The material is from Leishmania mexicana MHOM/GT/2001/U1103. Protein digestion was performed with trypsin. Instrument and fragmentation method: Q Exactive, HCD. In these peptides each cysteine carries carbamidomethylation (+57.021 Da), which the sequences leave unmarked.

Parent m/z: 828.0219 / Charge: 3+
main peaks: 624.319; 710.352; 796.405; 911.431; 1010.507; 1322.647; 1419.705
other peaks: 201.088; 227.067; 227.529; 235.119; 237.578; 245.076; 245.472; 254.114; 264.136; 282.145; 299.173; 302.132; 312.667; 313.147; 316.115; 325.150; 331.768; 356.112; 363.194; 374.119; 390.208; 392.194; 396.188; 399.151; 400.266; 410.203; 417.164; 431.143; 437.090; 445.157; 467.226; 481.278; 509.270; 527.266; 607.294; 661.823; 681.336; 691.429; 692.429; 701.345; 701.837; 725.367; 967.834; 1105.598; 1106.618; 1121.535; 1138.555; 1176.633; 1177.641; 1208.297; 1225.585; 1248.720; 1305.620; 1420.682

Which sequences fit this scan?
{"TAEDEADGGGCPPSQVDATPHGSAR": "99%"}

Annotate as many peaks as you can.
710.352 y14++, 624.319 y6, 796.405 y8, 911.431 y9, 1322.647 y13, 1419.705 y14, 1010.507 y10, 725.367 y7, 390.208 y4, 1225.585 y12, 410.203 int PPSQ, 245.076 int ED, 399.151 b4-H2O, 316.115 int AED, 417.164 b4, 1138.555 y11, 509.270 int PPSQV, 201.088 int AE, 1121.535 y11-NH3, 701.345 y14-H2O++, 661.823 y13++, 282.145 int PPS, 264.136 y5++, 1305.620 y13-NH3, 701.837 y14-NH3++, 227.067 int ED-H2O, 607.294 y6-NH3, 312.667 y6++, 302.132 b3, 374.119 int EDE, 235.119 int PH, 363.194 y7++, 527.266 y5, 431.143 int DEAD, 313.147 int PSQ, 445.157 int AEDE

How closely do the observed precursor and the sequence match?
Calculated m/z: 828.0227; error: -1.0 ppm.

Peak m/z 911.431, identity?
The peak at m/z 911.431 is the ion y9, which here means the last 9 residues (DATPHGSAR), charge 1+.

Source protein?
Uncharacterized protein (LMXM_16_0710, E9AQN0), residues 549 to 573.

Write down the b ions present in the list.
b3 and b4.